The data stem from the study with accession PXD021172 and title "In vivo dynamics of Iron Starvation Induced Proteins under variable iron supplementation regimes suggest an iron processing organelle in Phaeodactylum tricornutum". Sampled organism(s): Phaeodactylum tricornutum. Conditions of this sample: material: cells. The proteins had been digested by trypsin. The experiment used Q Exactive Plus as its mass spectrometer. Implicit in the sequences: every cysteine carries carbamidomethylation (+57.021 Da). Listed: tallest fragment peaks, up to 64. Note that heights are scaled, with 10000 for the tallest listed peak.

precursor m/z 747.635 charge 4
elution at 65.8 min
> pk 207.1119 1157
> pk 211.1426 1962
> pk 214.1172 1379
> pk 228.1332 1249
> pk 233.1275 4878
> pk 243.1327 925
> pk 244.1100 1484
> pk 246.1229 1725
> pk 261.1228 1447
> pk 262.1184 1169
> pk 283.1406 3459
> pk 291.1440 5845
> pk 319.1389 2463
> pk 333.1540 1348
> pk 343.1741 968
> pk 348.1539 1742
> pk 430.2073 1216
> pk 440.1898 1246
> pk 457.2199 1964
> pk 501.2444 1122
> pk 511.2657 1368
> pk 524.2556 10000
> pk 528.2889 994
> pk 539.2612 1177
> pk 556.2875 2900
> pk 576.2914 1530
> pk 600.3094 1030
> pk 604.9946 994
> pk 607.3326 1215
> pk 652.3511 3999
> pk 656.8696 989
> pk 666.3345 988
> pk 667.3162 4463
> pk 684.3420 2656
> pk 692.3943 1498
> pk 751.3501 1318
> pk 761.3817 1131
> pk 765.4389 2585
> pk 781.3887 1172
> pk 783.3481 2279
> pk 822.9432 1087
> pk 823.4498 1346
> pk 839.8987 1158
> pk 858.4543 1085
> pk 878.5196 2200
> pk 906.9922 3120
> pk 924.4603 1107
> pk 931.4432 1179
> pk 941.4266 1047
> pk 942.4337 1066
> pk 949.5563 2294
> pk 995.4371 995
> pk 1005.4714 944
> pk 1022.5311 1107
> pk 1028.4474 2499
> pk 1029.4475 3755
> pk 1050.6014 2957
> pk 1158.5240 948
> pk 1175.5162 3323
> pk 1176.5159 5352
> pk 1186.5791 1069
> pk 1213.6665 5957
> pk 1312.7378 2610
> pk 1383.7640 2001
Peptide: WGVNVQPYSGSPANFAVYTALLKPHDR [99%]
Modified residues: none; Chemical formula: C138H203N37O38; Bond coverage: 19 of 26; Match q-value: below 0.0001; Taxon: Phaeodactylum tricornutum; Precursor neutral mass: 2986.511 Da; Order not fixed by the main ion series: W1-G2, S9-S11, N14-F15, P24-R27
Peak identities:
> pk 207.1119 1157 [?]
> pk 211.1426 1962 [?]
> pk 214.1172 1379 [VN internal]
> pk 228.1332 1249 [VQ internal]
> pk 233.1275 4878 [PY-28 internal]
> pk 243.1327 925 [?]
> pk 244.1100 1484 [b2]
> pk 246.1229 1725 [?]
> pk 261.1228 1447 [PY internal]
> pk 262.1184 1169 [NF internal]
> pk 283.1406 3459 [PAN internal]
> pk 291.1440 5845 [?]
> pk 319.1389 2463 [?]
> pk 333.1540 1348 [ANF internal]
> pk 343.1741 968 [b3]
> pk 348.1539 1742 [PYS internal]
> pk 430.2073 1216 [PANF internal]
> pk 440.1898 1246 [b4-17]
> pk 457.2199 1964 [b4]
> pk 501.2444 1122 [PANFA internal]
> pk 511.2657 1368 [?]
> pk 524.2556 10000 [y4]
> pk 528.2889 994 [a5]
> pk 539.2612 1177 [b5-17]
> pk 556.2875 2900 [b5]
> pk 576.2914 1530 [?]
> pk 600.3094 1030 [PANFAV internal]
> pk 604.9946 994 [y16^3]
> pk 607.3326 1215 [y10^2]
> pk 652.3511 3999 [y5]
> pk 656.8696 989 [y11^2]
> pk 666.3345 988 [b6-18]
> pk 667.3162 4463 [b6-17]
> pk 684.3420 2656 [b6]
> pk 692.3943 1498 [y12^2]
> pk 751.3501 1318 [?]
> pk 761.3817 1131 [?]
> pk 765.4389 2585 [y6]
> pk 781.3887 1172 [b7]
> pk 783.3481 2279 [?]
> pk 822.9432 1087 [y14^2]
> pk 823.4498 1346 [y14^2+i]
> pk 839.8987 1158 [?]
> pk 858.4543 1085 [y15^2]
> pk 878.5196 2200 [y7]
> pk 906.9922 3120 [y16^2]
> pk 924.4603 1107 [?]
> pk 931.4432 1179 [?]
> pk 941.4266 1047 [?]
> pk 942.4337 1066 [?]
> pk 949.5563 2294 [y8]
> pk 995.4371 995 [?]
> pk 1005.4714 944 [?]
> pk 1022.5311 1107 [y19^2]
> pk 1028.4474 2499 [?]
> pk 1029.4475 3755 [?]
> pk 1050.6014 2957 [y9]
> pk 1158.5240 948 [b11-17]
> pk 1175.5162 3323 [?]
> pk 1176.5159 5352 [?]
> pk 1186.5791 1069 [?]
> pk 1213.6665 5957 [y10]
> pk 1312.7378 2610 [y11]
> pk 1383.7640 2001 [y12]